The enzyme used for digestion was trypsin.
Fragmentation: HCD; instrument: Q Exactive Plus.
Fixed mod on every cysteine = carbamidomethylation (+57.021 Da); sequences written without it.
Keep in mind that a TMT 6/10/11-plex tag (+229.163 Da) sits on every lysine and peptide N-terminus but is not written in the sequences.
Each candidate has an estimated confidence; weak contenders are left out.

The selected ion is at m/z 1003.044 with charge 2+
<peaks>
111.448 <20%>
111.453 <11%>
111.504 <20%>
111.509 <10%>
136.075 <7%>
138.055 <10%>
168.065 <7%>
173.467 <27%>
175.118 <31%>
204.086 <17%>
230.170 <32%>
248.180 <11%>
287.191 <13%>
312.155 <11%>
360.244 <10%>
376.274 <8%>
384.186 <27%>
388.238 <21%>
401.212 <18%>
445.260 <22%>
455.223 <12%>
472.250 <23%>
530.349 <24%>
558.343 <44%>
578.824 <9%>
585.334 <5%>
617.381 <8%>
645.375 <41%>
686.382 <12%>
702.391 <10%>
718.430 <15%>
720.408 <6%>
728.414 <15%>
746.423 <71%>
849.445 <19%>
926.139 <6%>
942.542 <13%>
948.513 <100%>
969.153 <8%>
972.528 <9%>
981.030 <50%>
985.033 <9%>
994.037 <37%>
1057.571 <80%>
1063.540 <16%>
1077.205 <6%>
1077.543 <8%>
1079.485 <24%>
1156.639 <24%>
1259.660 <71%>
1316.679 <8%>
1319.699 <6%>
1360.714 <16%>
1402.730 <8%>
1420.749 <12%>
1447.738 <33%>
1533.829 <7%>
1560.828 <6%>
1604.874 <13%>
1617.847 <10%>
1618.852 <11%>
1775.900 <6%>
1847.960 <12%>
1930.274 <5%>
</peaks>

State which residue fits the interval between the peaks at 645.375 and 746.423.
A gap of 101.048 fits threonine (T), residue mass 101.048.

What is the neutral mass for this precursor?
2004.073 Da, obtained as 2 × (m/z − 1.00728).

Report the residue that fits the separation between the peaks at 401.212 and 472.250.
The gap is 71.038, which matches alanine (A), residue mass 71.037.

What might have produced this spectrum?
GTGLSTPVDVYTIAPER
P(correct): 99%

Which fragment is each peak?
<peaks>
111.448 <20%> [unknown]
111.453 <11%> [unknown]
111.504 <20%> [unknown]
111.509 <10%> [unknown]
136.075 <7%> [immonium Y]
138.055 <10%> [unknown]
168.065 <7%> [unknown]
173.467 <27%> [unknown]
175.118 <31%> [y1]
204.086 <17%> [unknown]
230.170 <32%> [tag ion]
248.180 <11%> [unknown]
287.191 <13%> [b1]
312.155 <11%> [internal-PVD]
360.244 <10%> [a2]
376.274 <8%> [unknown]
384.186 <27%> [y3-NH3]
388.238 <21%> [b2]
401.212 <18%> [y3]
445.260 <22%> [b3]
455.223 <12%> [y4-NH3]
472.250 <23%> [y4]
530.349 <24%> [a4]
558.343 <44%> [b4]
578.824 <9%> [unknown]
585.334 <5%> [y5]
617.381 <8%> [a5]
645.375 <41%> [b5]
686.382 <12%> [y6]
702.391 <10%> [unknown]
718.430 <15%> [a6]
720.408 <6%> [unknown]
728.414 <15%> [b6-H2O]
746.423 <71%> [b6]
849.445 <19%> [y7]
926.139 <6%> [unknown]
942.542 <13%> [b8]
948.513 <100%> [y8]
969.153 <8%> [unknown]
972.528 <9%> [unknown]
981.030 <50%> [unknown]
985.033 <9%> [unknown]
994.037 <37%> [prec-H2O 2+]
1057.571 <80%> [b9]
1063.540 <16%> [y9]
1077.205 <6%> [unknown]
1077.543 <8%> [unknown]
1079.485 <24%> [unknown]
1156.639 <24%> [b10]
1259.660 <71%> [y11]
1316.679 <8%> [unknown]
1319.699 <6%> [b11]
1360.714 <16%> [y12]
1402.730 <8%> [b12-H2O]
1420.749 <12%> [b12]
1447.738 <33%> [y13]
1533.829 <7%> [b13]
1560.828 <6%> [y14]
1604.874 <13%> [b14]
1617.847 <10%> [y15]
1618.852 <11%> [y15 M+1]
1775.900 <6%> [unknown]
1847.960 <12%> [unknown]
1930.274 <5%> [unknown]
</peaks>

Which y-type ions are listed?
y1, y3, y4, y5, y6, y7, y8, y9, y11, y12, y13, y14 and y15.

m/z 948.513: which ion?
The ion y8 accounts for m/z 948.513: the last 8 residues (VYTIAPER), charge 1+.

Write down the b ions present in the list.
b1, b2, b3, b4, b5, b6, b8, b9, b10, b11, b12, b13 and b14.

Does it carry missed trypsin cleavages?
The peptide contains none.